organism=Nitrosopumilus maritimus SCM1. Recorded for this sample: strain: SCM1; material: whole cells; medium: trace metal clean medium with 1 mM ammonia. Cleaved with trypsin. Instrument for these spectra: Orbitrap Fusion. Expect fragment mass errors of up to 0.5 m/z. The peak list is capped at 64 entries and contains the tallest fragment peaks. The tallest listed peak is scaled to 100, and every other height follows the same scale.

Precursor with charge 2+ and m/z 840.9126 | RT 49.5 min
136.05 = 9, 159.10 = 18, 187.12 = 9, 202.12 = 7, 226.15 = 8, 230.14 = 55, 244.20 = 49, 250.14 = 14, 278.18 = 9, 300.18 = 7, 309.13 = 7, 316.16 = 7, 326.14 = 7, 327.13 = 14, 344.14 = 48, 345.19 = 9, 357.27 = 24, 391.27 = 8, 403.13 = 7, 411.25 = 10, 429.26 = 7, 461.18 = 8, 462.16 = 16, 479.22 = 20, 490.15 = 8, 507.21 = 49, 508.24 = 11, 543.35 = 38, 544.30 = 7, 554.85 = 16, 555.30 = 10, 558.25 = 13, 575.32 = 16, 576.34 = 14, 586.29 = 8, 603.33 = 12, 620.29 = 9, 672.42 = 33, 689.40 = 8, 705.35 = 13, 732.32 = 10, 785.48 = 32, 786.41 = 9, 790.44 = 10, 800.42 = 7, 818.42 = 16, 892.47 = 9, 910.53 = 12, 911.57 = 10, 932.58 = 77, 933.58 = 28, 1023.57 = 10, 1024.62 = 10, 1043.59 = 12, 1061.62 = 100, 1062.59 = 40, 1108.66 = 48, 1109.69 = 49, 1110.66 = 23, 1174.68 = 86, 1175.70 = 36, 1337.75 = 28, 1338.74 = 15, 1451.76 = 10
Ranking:
1. NDNYLEFLEGELPK, probability 99%
Elemental formula: C76H113N17O26
Cleavages seen: 10 of 13
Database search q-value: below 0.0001
Stretches of unproven order: N1-D2, G10-E11, P13-K14
Annotation:
imm. Y: 136.05
a_2: 202.12
y_2-H2O: 226.15
b_2: 230.14
y_2: 244.20
a_3: 316.16
b_3-H2O: 326.14
b_3-NH3: 327.13
b_3: 344.14
y_3: 357.27
a_4: 479.22
b_4-NH3: 490.15
b_4: 507.21
b_4 iso1: 508.24
y_5: 543.35
y_5 iso1: 544.30
b_5-NH3: 603.33
b_5: 620.29
y_6: 672.42
b_6-NH3: 732.32
y_7: 785.48
y_7 iso1: 786.41
y_8: 932.58
y_8 iso1: 933.58
y_9-H2O: 1043.59
y_9: 1061.62
y_9 iso1: 1062.59
y_10: 1174.68
y_10 iso1: 1175.70
y_11: 1337.75
y_11 iso1: 1338.74
y_12: 1451.76